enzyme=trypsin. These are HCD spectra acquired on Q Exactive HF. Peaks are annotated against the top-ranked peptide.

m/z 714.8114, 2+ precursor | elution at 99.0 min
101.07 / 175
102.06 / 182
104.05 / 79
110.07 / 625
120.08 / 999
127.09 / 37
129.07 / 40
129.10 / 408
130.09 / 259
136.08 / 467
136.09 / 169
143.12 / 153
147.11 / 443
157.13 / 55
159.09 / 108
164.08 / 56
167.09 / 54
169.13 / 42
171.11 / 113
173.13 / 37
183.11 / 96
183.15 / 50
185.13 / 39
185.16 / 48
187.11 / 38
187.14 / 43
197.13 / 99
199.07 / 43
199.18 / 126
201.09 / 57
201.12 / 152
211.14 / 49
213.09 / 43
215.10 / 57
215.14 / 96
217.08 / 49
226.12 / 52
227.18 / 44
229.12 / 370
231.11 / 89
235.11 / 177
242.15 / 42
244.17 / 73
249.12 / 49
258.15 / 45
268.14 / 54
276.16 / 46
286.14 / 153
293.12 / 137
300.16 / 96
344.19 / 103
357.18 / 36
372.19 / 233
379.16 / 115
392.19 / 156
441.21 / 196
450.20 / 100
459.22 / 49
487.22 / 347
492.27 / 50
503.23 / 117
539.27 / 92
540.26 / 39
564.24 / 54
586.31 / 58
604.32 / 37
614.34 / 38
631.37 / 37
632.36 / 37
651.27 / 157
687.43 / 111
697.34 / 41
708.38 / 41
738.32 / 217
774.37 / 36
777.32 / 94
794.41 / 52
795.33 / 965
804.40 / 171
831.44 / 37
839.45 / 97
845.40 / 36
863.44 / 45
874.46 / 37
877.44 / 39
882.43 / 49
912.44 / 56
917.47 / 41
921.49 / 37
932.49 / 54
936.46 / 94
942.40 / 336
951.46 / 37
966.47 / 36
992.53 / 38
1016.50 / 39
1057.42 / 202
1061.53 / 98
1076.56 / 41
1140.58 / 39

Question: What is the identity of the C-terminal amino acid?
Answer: Lysine [K].

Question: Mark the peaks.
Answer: y1 +K = 147.11 | y2 +E = 276.16 | y3 +C = 379.16 | y4 +A = 450.20 | y5 +N = 564.24 | y6 +S = 651.27 | y7 +S = 738.32 | y8 +G = 795.33 | y9 +F = 942.40 | y10 +D = 1057.42 | b3 +[Gln->pyro-Glu]-QFL = 372.19 | b4 +D = 487.22 | y1-H2O = 129.10 | y1-NH3 = 130.09 | y2-H2O = 258.15 | y8-H2O = 777.32 | a2 = 231.11 | a3 = 344.19 | a4 = 459.22 | Imm-Q = 101.07 | Imm-E = 102.06 | Imm-F = 120.08

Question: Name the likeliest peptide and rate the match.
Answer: {"[Gln->pyro-Glu]-QFLDFGSSNACEK": 0.99}

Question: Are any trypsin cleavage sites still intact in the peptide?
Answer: No missed sites.

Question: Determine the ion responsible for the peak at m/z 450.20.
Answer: What appears at m/z 450.20 is y4, namely the last 4 residues (ACEK), charge 1+.

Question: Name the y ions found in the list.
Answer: y1, y2, y3, y4, y5, y6, y7, y8, y9 and y10.